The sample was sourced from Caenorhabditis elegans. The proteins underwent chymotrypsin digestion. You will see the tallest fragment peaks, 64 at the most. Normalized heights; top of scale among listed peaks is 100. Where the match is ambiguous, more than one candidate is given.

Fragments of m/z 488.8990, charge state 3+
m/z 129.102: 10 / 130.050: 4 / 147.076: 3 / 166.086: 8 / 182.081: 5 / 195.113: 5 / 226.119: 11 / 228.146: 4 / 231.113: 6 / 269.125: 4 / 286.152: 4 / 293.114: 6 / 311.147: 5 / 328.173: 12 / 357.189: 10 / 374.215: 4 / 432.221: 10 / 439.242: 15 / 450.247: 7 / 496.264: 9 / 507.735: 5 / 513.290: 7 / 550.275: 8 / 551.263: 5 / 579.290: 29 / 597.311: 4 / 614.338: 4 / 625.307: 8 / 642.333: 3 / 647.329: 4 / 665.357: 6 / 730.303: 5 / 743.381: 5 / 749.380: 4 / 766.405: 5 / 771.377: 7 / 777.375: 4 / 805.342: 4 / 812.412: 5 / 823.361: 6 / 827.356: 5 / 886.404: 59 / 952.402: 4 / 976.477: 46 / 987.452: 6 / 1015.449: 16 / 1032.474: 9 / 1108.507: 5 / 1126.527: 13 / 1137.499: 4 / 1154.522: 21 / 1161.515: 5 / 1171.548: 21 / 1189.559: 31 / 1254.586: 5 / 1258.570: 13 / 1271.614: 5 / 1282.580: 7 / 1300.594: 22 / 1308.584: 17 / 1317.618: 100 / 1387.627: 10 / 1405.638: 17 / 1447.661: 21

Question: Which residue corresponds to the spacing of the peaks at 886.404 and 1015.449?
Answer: Here the gap is 129.045, a match for glutamate (E) with its residue mass of 129.043.

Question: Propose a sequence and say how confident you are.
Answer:
1. RAEREEDERQF (firm, 99%)

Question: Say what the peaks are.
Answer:
ion	m/z
y1	166.09
b2	228.15
b3	357.19
y3	450.25
b4-NH3	496.26
b4	513.29
y4	579.29
a5	614.34
b5-NH3	625.31
b5	642.33
a6	743.38
b6	771.38
y6-H2O	805.34
y6	823.36
b7	886.40
y7	952.40
a8	987.45
b8	1015.45
y8	1108.51
b9-NH3	1154.52
b9	1171.55
b10-NH3	1282.58
y10	1308.58

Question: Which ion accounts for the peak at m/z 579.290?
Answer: The peak at m/z 579.290 is y4: the last 4 residues (ERQF), charge 1+.